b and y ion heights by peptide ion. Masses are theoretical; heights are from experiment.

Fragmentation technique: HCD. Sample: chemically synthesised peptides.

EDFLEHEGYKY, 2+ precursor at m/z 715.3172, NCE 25
182.08 0.180 [y1+], 245.08 0.500 [b2+], 310.18 0.620 [y2+]
392.15 0.540 [b3+], 463.21 0.030 [y7++], 473.24 0.060 [y3+]
505.23 0.140 [b4+], 519.75 0.080 [y8++], 530.26 0.240 [y4+]
593.28 0.950 [y9++], 624.78 0.520 [b10++], 634.27 0.220 [b5+]
650.80 0.290 [y10++], 659.30 0.280 [y5+], 771.33 0.210 [b6+]
796.36 0.720 [y6+], 900.37 0.260 [b7+], 925.41 0.780 [y7+]
957.39 0.260 [b8+], 1038.49 0.440 [y8+], 1120.46 1.000 [b9+]
1185.56 0.200 [y9+], 1248.55 0.110 [b10+], 1300.58 0.050 [y10+]

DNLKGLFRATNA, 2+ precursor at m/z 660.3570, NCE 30
204.10 0.040 [y2+], 230.08 0.740 [b2+], 305.15 0.010 [y3+]
343.16 0.160 [b3+], 471.26 0.010 [b4+], 472.77 0.010 [b8++]
489.28 0.270 [y9++], 508.29 0.020 [b9++], 528.28 0.050 [b5+]
532.28 0.050 [y5+], 545.82 0.120 [y10++], 558.81 0.050 [b10++]
602.84 0.130 [y11++], 615.83 0.070 [b11++], 641.36 0.040 [b6+]
679.35 0.160 [y6+], 788.43 0.010 [b7+], 792.44 0.100 [y7+]
849.46 1.000 [y8+], 944.53 0.010 [b8+], 977.55 0.300 [y9+]
1015.57 0.020 [b9+], 1090.64 0.030 [y10+], 1116.62 0.020 [b10+]

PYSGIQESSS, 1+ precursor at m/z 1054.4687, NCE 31
261.12 0.500 [b2+], 348.16 0.430 [b3+], 405.18 1.000 [b4+]
518.26 0.800 [b5+], 537.22 0.200 [y5+], 646.32 0.490 [b6+]
775.36 0.460 [b7+], 862.39 0.260 [b8+]

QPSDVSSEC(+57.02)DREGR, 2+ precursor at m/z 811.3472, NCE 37
175.12 0.190 [y1+], 232.14 0.380 [y2+], 313.15 0.060 [b3+]
361.18 0.270 [y3+], 504.71 0.050 [y8++], 517.28 0.250 [y4+]
548.23 0.060 [y9++], 597.76 1.000 [y10++], 655.28 0.080 [y11++]
698.79 0.070 [y12++], 724.29 0.270 [b13++], 747.32 0.140 [y13++]
792.34 0.060 [y6+], 1095.45 0.060 [y9+]

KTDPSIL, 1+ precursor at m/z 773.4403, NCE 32
245.19 0.150 [y2+], 345.18 0.890 [b3+], 429.27 1.000 [y4+]
529.26 0.190 [b5+], 544.30 0.090 [y5+], 642.35 0.620 [b6+]

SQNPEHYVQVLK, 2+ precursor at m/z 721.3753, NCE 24
147.11 0.360 [y1+], 216.10 0.990 [b2+], 260.20 0.420 [y2+]
330.14 0.430 [b3+], 359.27 0.160 [y3+], 427.19 0.010 [b4+]
443.76 0.030 [y7++], 478.22 0.030 [b8++], 487.32 0.160 [y4+]
508.28 0.020 [y8++], 542.25 0.310 [b9++], 556.24 0.050 [b5+]
556.81 0.510 [y9++], 586.39 0.120 [y5+], 591.78 0.350 [b10++]
613.83 1.000 [y10++], 648.32 0.070 [b11++], 677.86 0.070 [y11++]
693.30 0.150 [b6+], 749.46 0.210 [y6+], 856.36 0.090 [b7+]
886.51 0.220 [y7+], 955.43 0.160 [b8+], 1015.56 0.060 [y8+]
1083.49 0.200 [b9+], 1112.61 0.840 [y9+], 1182.55 0.370 [b10+]
1226.65 0.260 [y10+], 1295.64 0.200 [b11+]

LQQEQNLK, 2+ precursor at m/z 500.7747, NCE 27
147.11 0.060 [y1+], 242.15 0.460 [b2+], 260.20 0.030 [y2+]
370.21 0.040 [b3+], 374.24 0.070 [y3+], 380.20 0.020 [y6++]
444.23 0.130 [y7++], 499.25 0.010 [b4+], 502.30 0.090 [y4+]
631.34 0.230 [y5+], 759.40 1.000 [y6+], 854.44 0.010 [b7+]
887.46 0.070 [y7+]

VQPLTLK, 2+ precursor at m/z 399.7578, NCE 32
147.11 0.170 [y1+], 228.13 0.270 [b2+], 260.20 0.140 [y2+]
286.19 0.070 [y5++], 361.24 0.320 [y3+], 474.33 0.110 [y4+]
571.38 1.000 [y5+], 699.44 0.020 [y6+]

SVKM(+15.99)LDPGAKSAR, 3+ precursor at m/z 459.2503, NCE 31
175.12 0.020 [y1+], 187.11 0.010 [b2+], 295.17 0.040 [y6++]
315.20 0.010 [b3+], 333.19 0.040 [y3+], 343.70 1.000 [y7++]
461.28 0.040 [y4+], 462.24 0.010 [b4+], 531.27 0.020 [y10++]
532.32 0.030 [y5+], 589.34 0.100 [y6+], 595.32 0.040 [y11++]
686.39 0.060 [y7+], 690.35 0.100 [b6+]

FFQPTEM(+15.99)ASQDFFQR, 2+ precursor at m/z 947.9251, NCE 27
175.12 0.080 [y1+], 295.14 0.310 [b2+], 303.18 0.090 [y2+]
423.20 0.330 [b3+], 450.25 0.130 [y3+], 573.26 0.010 [y9++]
597.31 0.150 [y4+], 637.78 0.020 [y10++], 688.30 0.020 [y11++]
712.34 0.110 [y5+], 736.83 1.000 [y12++], 750.35 0.030 [b6+]
800.86 0.130 [y13++], 840.40 0.090 [y6+], 874.39 0.010 [y14++]
897.38 0.020 [b7+], 927.43 0.210 [y7+], 968.42 0.020 [b8+]
998.47 0.170 [y8+], 1145.50 0.130 [y9+], 1274.55 0.060 [y10+]
1298.54 0.010 [b11+], 1375.59 0.050 [y11+], 1472.65 0.670 [y12+]
1600.71 0.020 [y13+]

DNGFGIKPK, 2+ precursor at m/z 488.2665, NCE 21
147.11 0.060 [y1+], 230.08 0.510 [b2+], 244.17 0.610 [y2+]
287.10 0.440 [b3+], 345.22 0.020 [y6++], 372.26 0.310 [y3+]
373.73 0.260 [y7++], 430.75 1.000 [y8++], 434.17 0.150 [b4+]
485.34 0.120 [y4+], 491.19 0.060 [b5+], 542.37 1.000 [y5+]
604.27 0.110 [b6+], 689.43 0.270 [y6+], 732.37 0.060 [b7+]
746.46 0.680 [y7+], 829.42 0.030 [b8+]

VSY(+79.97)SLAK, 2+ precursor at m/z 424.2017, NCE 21
147.11 0.040 [y1+], 187.11 0.110 [b2+], 218.15 0.030 [y2+]
374.67 0.050 [y6++], 418.27 0.030 [y4+], 661.30 0.340 [y5+]
748.33 1.000 [y6+]

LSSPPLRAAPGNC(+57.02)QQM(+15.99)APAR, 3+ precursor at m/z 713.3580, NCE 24
175.12 0.060 [y1+], 201.12 0.217 [b2+], 246.16 0.024 [y2+]
288.16 0.024 [b3+], 343.21 0.434 [y3+], 345.17 0.048 [y6++]
385.21 0.024 [b4+], 409.20 0.048 [y7++], 414.25 0.241 [y4+]
447.26 0.036 [b9++], 489.22 0.193 [y8++], 524.30 0.024 [b11++]
546.24 0.060 [y9++], 561.28 0.313 [y5+], 581.32 0.024 [b12++]
623.28 1.000 [y11++], 658.80 0.072 [y12++], 661.34 0.096 [b13++]
689.34 0.398 [y6+], 694.31 0.048 [y13++], 725.37 0.060 [b14++]
772.36 0.024 [y14++], 789.40 0.096 [b15++], 817.40 0.169 [y7+]
822.48 0.048 [b8+], 828.91 0.048 [y15++], 862.91 0.096 [b16++]
877.43 0.542 [y16++], 893.52 0.518 [b9+], 898.43 0.060 [b17++]
925.96 0.915 [y17++], 969.48 0.711 [y18++], 977.43 0.072 [y8+]
1012.99 0.361 [y19++], 1047.59 0.036 [b11+], 1091.47 0.024 [y9+]
1148.49 0.024 [y10+], 1161.64 0.096 [b12+], 1245.55 0.072 [y11+]
1321.67 0.036 [b13+], 1449.73 0.024 [b14+]

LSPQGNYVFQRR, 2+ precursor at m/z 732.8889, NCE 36
175.12 0.290 [y1+], 201.12 0.030 [b2+], 434.74 0.020 [y6++]
483.26 0.030 [b5+], 491.76 0.020 [y7++], 520.28 0.050 [y8++]
584.30 0.060 [y9++], 606.35 0.020 [y4+], 632.83 1.000 [y10++]
676.35 0.300 [y11++], 705.42 0.020 [y5+], 868.48 0.020 [y6+]
1039.54 0.080 [y8+], 1134.56 0.030 [b10+], 1167.60 0.020 [y9+]
1264.65 0.040 [y10+], 1290.66 0.050 [b11+]